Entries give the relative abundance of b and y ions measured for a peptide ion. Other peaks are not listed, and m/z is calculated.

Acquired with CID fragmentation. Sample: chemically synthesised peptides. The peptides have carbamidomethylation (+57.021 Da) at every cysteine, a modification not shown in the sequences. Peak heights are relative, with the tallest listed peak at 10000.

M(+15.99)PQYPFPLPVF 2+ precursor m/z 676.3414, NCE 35
245.095|795 [b2] 265.155|343 [y2] 362.207|7109 [y3] 373.154|959 [b3] 475.292|2980 [y4] 536.217|3293 [b4]
633.270|2194 [b5] 719.413|242 [y6] 780.339|785 [b6] 816.465|827 [y7] 877.391|10000 [b7] 979.529|33 [y8]
990.475|2774 [b8] 1087.528|357 [b9] 1107.587|993 [y9] 1186.597|830 [b10] 1204.640|174 [y10]

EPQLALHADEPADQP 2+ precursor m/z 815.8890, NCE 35
244.129|143 [y2] 355.161|42 [b3] 359.156|104 [y3] 395.216|250 [b7^2] 430.193|479 [y4] 468.245|18 [b4]
488.248|148 [b9^2] 490.209|15 [y9^2] 527.246|3713 [y5] 539.282|213 [b5] 546.751|22 [y10^2] 552.770|68 [b10^2]
582.270|57 [y11^2] 601.296|84 [b11^2] 636.815|235 [b12^2] 638.812|70 [y12^2] 652.366|600 [b6] 656.289|387 [y6]
694.328|586 [b13^2] 702.841|903 [y13^2] 751.368|483 [y14^2] 758.357|10000 [b14^2] 771.316|652 [y7] 789.425|752 [b7]
842.353|38 [y8] 860.462|139 [b8] 975.489|555 [b9] 979.412|291 [y9] 1092.496|118 [y10] 1104.532|3181 [b10]
1163.533|186 [y11] 1201.585|118 [b11] 1272.622|324 [b12] 1276.617|41 [y12] 1387.649|813 [b13] 1404.675|35 [y13]
1515.707|169 [b14]

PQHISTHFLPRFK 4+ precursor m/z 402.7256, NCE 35
147.113|122 [y1] 150.766|5 [y3^3] 182.092|183 [b3^2] 183.117|48 [y4^3] 220.811|108 [y5^3] 226.119|1131 [b2]
238.634|469 [b4^2] 267.805|249 [b7^3] 269.834|4 [y6^3] 274.171|1205 [y4^2] 282.150|1111 [b5^2] 294.181|262 [y2]
315.520|1122 [y7^3] 316.828|2340 [b8^3] 330.713|462 [y5^2] 332.674|109 [b6^2] 349.203|529 [y8^3] 354.522|2671 [b9^3]
363.178|2491 [b3] 378.214|1208 [y9^3] 401.204|13 [b7^2] 404.247|23 [y6^2] 415.908|1641 [y10^3] 450.282|235 [y3]
461.595|6836 [y11^3] 472.777|2251 [y7^2] 474.738|8906 [b8^2] 476.262|679 [b4] 487.930|751 [b12^3] 504.281|381 [y12^3]
523.301|1311 [y8^2] 531.280|741 [b9^2] 547.335|10000 [y4] 563.294|228 [b5] 566.817|2460 [y9^2] 623.359|876 [y10^2]
660.419|889 [y5] 664.341|231 [b6] 691.888|41 [y11^2] 731.391|14 [b12^2] 755.917|6 [y12^2] 801.400|228 [b7]
807.488|639 [y6] 944.547|15 [y7] 948.469|17 [b8] 1061.553|2 [b9]

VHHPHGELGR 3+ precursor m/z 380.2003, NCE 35
175.119|69 [y1] 187.600|6 [b3^2] 232.140|179 [y2] 236.127|366 [b4^2] 237.135|5781 [b2] 266.148|42 [y5^2]
304.656|1487 [b5^2] 333.167|161 [b6^2] 334.677|1078 [y6^2] 345.224|531 [y3] 374.194|2866 [b3] 383.204|301 [y7^2]
397.688|933 [b7^2] 451.733|10000 [y8^2] 454.230|184 [b8^2] 474.267|346 [y4] 482.741|92 [b9^2] 520.263|1155 [y9^2]
531.289|2793 [y5] 608.305|41 [b5] 665.327|27 [b6] 668.347|1567 [y6] 765.400|363 [y7]

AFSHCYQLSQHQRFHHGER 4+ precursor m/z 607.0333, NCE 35
175.119|218 [y1] 181.095|190 [y3^2] 212.438|66 [y5^3] 219.113|273 [b2] 222.106|42 [b4^2] 249.625|658 [y4^2]
261.461|62 [y6^3] 302.121|106 [b5^2] 304.162|197 [y2] 306.145|191 [b3] 313.495|118 [y7^3] 318.154|106 [y5^2]
356.181|192 [y8^3] 361.183|384 [y3] 383.652|308 [b6^2] 391.688|331 [y6^2] 401.867|1071 [y9^3] 443.204|302 [b4]
444.554|462 [y10^3] 447.682|600 [b7^2] 469.739|770 [y7^2] 473.564|931 [y11^3] 496.554|271 [b12^3] 498.242|1174 [y4]
504.224|682 [b8^2] 511.259|1206 [y12^3] 533.768|1689 [y8^2] 553.945|2240 [y13^3] 597.611|10000 [b14^3] 602.298|659 [y9^2]
603.234|78 [b5] 608.300|76 [y14^3] 611.769|216 [b10^2] 635.301|467 [y5] 643.297|884 [b15^3] 661.643|4055 [y15^3]
666.327|2277 [y10^2] 680.299|731 [b11^2] 688.983|592 [b16^3] 707.330|4351 [y16^3] 709.843|5239 [y11^2] 736.340|9722 [y17^3]
744.328|622 [b12^2] 766.385|2932 [y12^2] 782.369|378 [y6] 785.363|557 [y18^3] 822.378|1011 [b13^2] 830.414|839 [y13^2]
894.356|980 [b7] 895.913|440 [b14^2] 938.470|202 [y7] 991.961|2111 [y15^2] 1007.440|332 [b8] 1060.491|27 [y16^2]
1066.529|109 [y8] 1094.472|109 [b9] 1359.590|66 [b11]

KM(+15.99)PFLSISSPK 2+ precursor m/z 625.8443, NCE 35
244.166|403 [y2] 266.160|5 [y5^2] 276.138|1498 [b2] 317.175|7 [b5^2] 331.198|307 [y3] 360.691|6 [b6^2]
366.219|30 [y7^2] 417.233|74 [b7^2] 418.230|283 [y4] 460.749|24 [b8^2] 488.279|391 [y9^2] 520.259|167 [b4]
531.314|233 [y5] 552.792|1560 [b10^2] 561.797|5361 [y10^2] 618.346|944 [y6] 633.343|27 [b5] 720.375|43 [b6]
731.430|504 [y7] 833.459|121 [b7] 878.498|466 [y8] 920.491|119 [b8] 975.551|10000 [y9] 1007.523|399 [b9]
1104.576|93 [b10] 1122.586|1559 [y10]

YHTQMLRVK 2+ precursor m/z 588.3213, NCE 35
246.181|244 [y2] 258.187|11 [y4^2] 301.130|8218 [b2] 331.142|7 [b5^2] 402.177|2047 [b3] 402.282|2047 [y3]
438.260|265 [y7^2] 465.734|998 [b7^2] 506.790|3528 [y8^2] 515.269|5010 [b8^2] 515.366|5010 [y4] 530.236|401 [b4]
646.407|1357 [y5] 661.276|519 [b5] 774.360|3904 [b6] 774.465|3904 [y6] 875.513|10000 [y7] 930.461|977 [b7]
1012.572|115 [y8] 1029.530|886 [b8]

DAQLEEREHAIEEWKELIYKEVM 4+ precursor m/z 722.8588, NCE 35
249.127|298 [y2] 315.130|640 [b3] 335.167|16 [y5^2] 370.172|52 [b9^3] 378.169|91 [y3] 391.709|167 [y6^2]
393.851|81 [b10^3] 428.214|327 [b4] 431.546|84 [b11^3] 446.909|107 [y10^3] 448.252|46 [y7^2] 474.560|103 [b12^3]
486.225|110 [b8^2] 506.264|639 [y4] 517.574|98 [b13^3] 532.937|225 [y12^3] 554.755|2153 [b9^2] 557.257|410 [b5]
570.632|265 [y13^3] 576.820|632 [y9^2] 590.273|2798 [b10^2] 594.311|169 [y14^3] 622.299|277 [b15^3] 639.997|1606 [y15^3]
646.815|999 [b11^2] 665.313|2268 [b16^3] 669.328|4697 [y5] 669.860|4697 [y10^2] 686.299|2996 [b6] 703.008|2009 [b17^3]
711.336|1893 [b12^2] 734.381|244 [y11^2] 735.045|607 [y17^3] 740.703|876 [b18^3] 775.858|10000 [b13^2] 778.060|1236 [y18^3]
782.412|1938 [y6] 798.903|550 [y12^2] 821.074|2333 [y19^3] 837.755|1139 [b20^3] 842.400|279 [b7] 855.445|2428 [y13^2]
868.897|4414 [b14^2] 880.770|2739 [b21^3] 890.963|1664 [y14^2] 895.496|2181 [y7] 901.455|900 [y21^3] 913.792|5776 [b22^3]
932.945|3167 [b15^2] 959.493|512 [y15^2] 971.443|823 [b8] 997.466|559 [b16^2] 1024.014|101 [y16^2] 1024.538|1445 [y8]
1054.008|864 [b17^2] 1108.502|385 [b9] 1110.550|1200 [b18^2] 1152.633|149 [y9] 1166.586|188 [y18^2] 1179.539|226 [b10]
1192.082|342 [b19^2] 1292.623|247 [b11] 1320.651|43 [b21^2] 1338.713|36 [y10] 1351.678|6 [y21^2] 1387.197|3 [y22^2]
1421.666|62 [b12] 1467.755|7 [y11] 1550.708|88 [b13] 1596.798|12 [y12] 1736.787|9 [b14] 1864.882|4 [b15]

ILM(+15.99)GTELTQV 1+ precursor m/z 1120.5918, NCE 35
347.193|87 [y3] 374.211|1075 [b3] 431.232|236 [b4] 460.277|301 [y4] 532.280|409 [b5] 589.319|473 [y5]
661.323|5024 [b6] 690.367|139 [y6] 747.388|5620 [y7] 774.407|10000 [b7] 875.454|5493 [b8] 894.424|3201 [y8]
1003.513|6484 [b9] 1007.508|392 [y9]

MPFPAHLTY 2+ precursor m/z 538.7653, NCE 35
182.081|1000 [y1] 229.101|477 [b2] 267.140|20 [y4^2] 283.129|2693 [y2] 341.163|570 [b6^2] 351.184|142 [y6^2]
376.169|4280 [b3] 396.213|366 [y3] 397.705|1581 [b7^2] 424.719|5308 [y7^2] 448.228|10000 [b8^2] 473.222|7319 [b4]
473.245|7319 [y8^2] 533.272|21 [y4] 544.259|82 [b5] 604.309|264 [y5] 681.318|1678 [b6] 701.362|4897 [y6]
794.402|4062 [b7] 848.430|3108 [y7] 895.449|1229 [b8] 945.483|2874 [y8]

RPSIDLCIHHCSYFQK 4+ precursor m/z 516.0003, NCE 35
147.113|30 [y1] 171.100|14 [b3^2] 211.624|14 [y3^2] 227.642|50 [b4^2] 254.161|986 [b2] 275.171|118 [y2]
285.156|314 [b5^2] 293.155|58 [y4^2] 336.671|32 [y5^2] 341.193|1528 [b3] 341.698|1528 [b6^2] 369.499|120 [y8^3]
407.194|146 [y9^3] 410.545|175 [b10^3] 416.687|1025 [y6^2] 421.713|1166 [b7^2] 422.240|1166 [y3] 454.277|1643 [b4]
460.538|1136 [y10^3] 463.889|495 [b11^3] 478.255|272 [b8^2] 485.216|909 [y7^2] 492.899|910 [b12^3] 498.232|10000 [y11^3]
536.575|1477 [y12^3] 546.785|229 [b9^2] 547.254|311 [b13^3] 553.745|2383 [y8^2] 569.304|5786 [b5] 574.269|89 [y13^3]
585.303|698 [y4] 603.280|664 [y14^3] 610.287|4224 [y9^2] 615.314|1598 [b10^2] 635.631|581 [y15^3] 672.335|775 [y5]
682.388|1572 [b6] 690.303|6514 [y10^2] 695.329|222 [b11^2] 738.845|469 [b12^2] 746.845|2686 [y11^2] 804.358|3042 [y12^2]
820.377|354 [b13^2] 832.366|502 [y6] 842.419|288 [b7] 860.900|24 [y13^2] 904.416|42 [y14^2] 952.943|31 [y15^2]
955.503|124 [b8] 969.425|385 [y7] 1092.562|71 [b9] 1106.484|51 [y8] 1219.568|8 [y9]